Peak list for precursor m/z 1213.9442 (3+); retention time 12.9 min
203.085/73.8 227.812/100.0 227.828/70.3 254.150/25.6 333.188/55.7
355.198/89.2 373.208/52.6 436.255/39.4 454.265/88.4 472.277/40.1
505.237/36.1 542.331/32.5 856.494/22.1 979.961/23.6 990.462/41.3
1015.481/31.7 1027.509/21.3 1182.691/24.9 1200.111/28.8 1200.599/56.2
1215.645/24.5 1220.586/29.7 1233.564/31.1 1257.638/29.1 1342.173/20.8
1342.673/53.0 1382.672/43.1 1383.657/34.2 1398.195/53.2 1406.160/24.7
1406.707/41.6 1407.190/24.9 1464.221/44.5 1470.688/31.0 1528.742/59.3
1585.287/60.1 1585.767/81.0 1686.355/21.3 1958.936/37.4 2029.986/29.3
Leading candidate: ATVTVIEDQGNLGSLLAGEEIFYTNGSKLNGDTGR [tentative, 60%]
Observed mass: 3638.811 Da
Ions assigned: 333.188 (y3 +TGR) | 505.237 (y5 +GD) | 1382.672 (y13) | 1200.111 (y23++) | 1342.173 (y26++ +GNL) | 373.208 (b4) | 472.277 (b5 +V) | 254.150 (b3-H2O) | 355.198 (b4-H2O) | 454.265 (b5-H2O) | 1342.673 (y26++ isotope)

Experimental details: Protease for the digest: trypsin. These spectra were measured on Orbitrap Exploris 240.